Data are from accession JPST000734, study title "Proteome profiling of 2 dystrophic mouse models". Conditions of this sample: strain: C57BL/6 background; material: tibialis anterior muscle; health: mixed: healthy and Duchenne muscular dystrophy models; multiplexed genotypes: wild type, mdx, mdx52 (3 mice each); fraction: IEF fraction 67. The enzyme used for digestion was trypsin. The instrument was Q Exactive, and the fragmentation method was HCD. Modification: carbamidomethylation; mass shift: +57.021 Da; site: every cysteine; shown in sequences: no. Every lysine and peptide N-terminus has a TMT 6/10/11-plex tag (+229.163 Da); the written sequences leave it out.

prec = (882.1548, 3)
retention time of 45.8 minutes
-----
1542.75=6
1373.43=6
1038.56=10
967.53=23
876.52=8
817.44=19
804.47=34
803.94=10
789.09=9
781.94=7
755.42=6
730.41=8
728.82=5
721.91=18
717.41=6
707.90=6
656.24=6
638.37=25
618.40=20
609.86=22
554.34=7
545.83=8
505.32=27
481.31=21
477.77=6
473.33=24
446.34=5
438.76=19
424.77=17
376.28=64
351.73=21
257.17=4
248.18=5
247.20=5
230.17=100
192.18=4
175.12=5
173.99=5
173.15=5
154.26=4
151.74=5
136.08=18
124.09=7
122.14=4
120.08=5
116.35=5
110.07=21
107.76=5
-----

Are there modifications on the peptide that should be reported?
No modification to report.

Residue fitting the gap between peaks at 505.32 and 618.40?
The gap is 113.08, which matches leucine or isoleucine (L/I), residue mass 113.08.

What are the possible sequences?
1. KDSSITQGPSFAYGELEK, probability 0.99

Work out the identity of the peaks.
376.28 y1 | 505.32 y2 | 618.40 y3 | 804.47 y5 | 967.53 y6 | 1038.56 y7 | 351.73 b2++ | 876.52 b4 | 438.76 b4++ | 545.83 b6++ | 609.86 b7++ | 638.37 b8++ | 730.41 b10++ | 803.94 b11++ | 120.08 immonium F | 136.08 immonium Y | 230.17 cleaved tag

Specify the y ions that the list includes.
y1, y2, y3, y5, y6 and y7.

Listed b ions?
b2, b4, b6, b7, b8, b10 and b11.

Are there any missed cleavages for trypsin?
1 altogether: after K1.